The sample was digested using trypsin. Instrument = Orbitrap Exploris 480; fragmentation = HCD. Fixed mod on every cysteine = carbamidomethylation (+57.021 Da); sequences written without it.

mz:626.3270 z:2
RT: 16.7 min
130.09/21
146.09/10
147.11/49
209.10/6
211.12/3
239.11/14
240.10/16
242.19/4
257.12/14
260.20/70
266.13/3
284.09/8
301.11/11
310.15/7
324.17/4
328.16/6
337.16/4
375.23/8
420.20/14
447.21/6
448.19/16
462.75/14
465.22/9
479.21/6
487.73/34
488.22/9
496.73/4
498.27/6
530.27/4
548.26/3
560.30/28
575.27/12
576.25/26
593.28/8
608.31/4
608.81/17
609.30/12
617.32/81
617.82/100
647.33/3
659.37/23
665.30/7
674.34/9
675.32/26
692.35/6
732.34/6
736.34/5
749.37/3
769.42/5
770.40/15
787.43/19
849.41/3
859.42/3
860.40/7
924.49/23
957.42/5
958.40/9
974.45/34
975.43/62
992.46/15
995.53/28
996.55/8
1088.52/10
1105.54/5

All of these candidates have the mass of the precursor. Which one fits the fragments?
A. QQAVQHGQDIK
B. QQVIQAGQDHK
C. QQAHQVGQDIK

Answer: C, QQAHQVGQDIK. Matched b and y ions by option: 15 for A, 6 for B and 19 for C.

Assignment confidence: 0.99
Annotated peaks:
  147.11 y1
  260.20 y2
  375.23 y3
  560.30 y5
  659.37 y6
  787.43 y7
  924.49 y8
  462.75 y8++
  995.53 y9
  498.27 y9++
  257.12 b2
  328.16 b3
  465.22 b4
  593.28 b5
  692.35 b6
  749.37 b7
  992.46 b9
  496.73 b9++
  1105.54 b10
  130.09 y1-NH3
  242.19 y2-H2O
  769.42 y7-H2O
  770.40 y7-NH3
  239.11 b2-H2O
  240.10 b2-NH3
  310.15 b3-H2O
  447.21 b4-H2O
  448.19 b4-NH3
  575.27 b5-H2O
  576.25 b5-NH3
  674.34 b6-H2O
  675.32 b6-NH3
  732.34 b7-NH3
  859.42 b8-H2O
  860.40 b8-NH3
  974.45 b9-H2O
  975.43 b9-NH3
  487.73 b9-H2O++
  488.22 b9-NH3++
  1088.52 b10-NH3
  617.32 precursor-H2O++
  617.82 precursor-NH3++
  209.10 AH internal
  266.13 HQ internal
  301.11 GQD internal
  337.16 QAH internal